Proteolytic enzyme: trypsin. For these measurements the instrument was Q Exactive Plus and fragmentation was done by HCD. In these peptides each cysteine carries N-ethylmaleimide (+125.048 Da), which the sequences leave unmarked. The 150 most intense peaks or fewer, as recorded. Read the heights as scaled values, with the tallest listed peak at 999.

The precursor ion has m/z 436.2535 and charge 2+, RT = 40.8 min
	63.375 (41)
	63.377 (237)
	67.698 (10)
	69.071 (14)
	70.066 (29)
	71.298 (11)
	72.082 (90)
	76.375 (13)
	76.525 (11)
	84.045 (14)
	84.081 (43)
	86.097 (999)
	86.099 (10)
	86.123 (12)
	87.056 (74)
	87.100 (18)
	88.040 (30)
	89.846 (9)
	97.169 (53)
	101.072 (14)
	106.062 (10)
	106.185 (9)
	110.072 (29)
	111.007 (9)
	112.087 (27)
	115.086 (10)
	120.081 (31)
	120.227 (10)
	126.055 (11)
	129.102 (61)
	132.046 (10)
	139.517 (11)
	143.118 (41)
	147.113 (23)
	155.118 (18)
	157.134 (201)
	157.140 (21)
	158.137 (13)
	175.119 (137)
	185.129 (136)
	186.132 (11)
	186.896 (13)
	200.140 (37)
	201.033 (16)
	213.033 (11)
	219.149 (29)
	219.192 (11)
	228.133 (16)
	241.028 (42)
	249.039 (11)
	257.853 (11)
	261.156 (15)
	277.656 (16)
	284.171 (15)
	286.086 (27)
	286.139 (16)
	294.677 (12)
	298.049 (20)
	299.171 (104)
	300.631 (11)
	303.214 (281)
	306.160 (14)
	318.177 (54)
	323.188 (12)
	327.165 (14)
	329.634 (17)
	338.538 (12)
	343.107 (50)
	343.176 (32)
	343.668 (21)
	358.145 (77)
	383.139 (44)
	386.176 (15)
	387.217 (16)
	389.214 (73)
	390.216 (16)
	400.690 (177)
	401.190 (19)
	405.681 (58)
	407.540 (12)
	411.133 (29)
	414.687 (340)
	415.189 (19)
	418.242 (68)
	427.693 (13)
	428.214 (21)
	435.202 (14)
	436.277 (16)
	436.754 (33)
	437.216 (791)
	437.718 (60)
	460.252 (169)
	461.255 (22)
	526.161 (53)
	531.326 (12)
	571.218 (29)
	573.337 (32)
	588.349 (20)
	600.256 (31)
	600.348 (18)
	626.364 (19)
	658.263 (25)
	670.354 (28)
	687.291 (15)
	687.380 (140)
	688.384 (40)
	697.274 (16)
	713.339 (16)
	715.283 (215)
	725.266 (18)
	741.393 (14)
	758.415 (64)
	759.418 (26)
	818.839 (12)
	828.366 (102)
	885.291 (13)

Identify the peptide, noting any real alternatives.
1) LANIAAGNK - high, 99%

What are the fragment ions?
86.097: immonium L/I
157.134: a2
460.252: y5
687.380: y7
185.129: b2
299.171: b3
87.056: immonium N
389.214: y4
758.415: y8
129.102: y1-H2O
318.177: y3
84.081: immonium K-NH3
688.384: y7 isotope
573.337: y6
670.354: y7-NH3
759.418: y8 isotope
147.113: y1
461.255: y5 isotope
390.216: y4 isotope
261.156: y2
741.393: y8-NH3
158.137: a2 isotope
186.132: b2 isotope

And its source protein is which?
RE51958p (CG6045, Q86NS1), residues 906 to 914; number of other genes with the same peptide: 1.

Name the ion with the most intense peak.
m/z 86.097 = immonium L/I; the immonium ion of leucine or isoleucine.

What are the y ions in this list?
y1, y2, y3, y4, y5, y6, y7 and y8.

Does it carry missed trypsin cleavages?
It has none.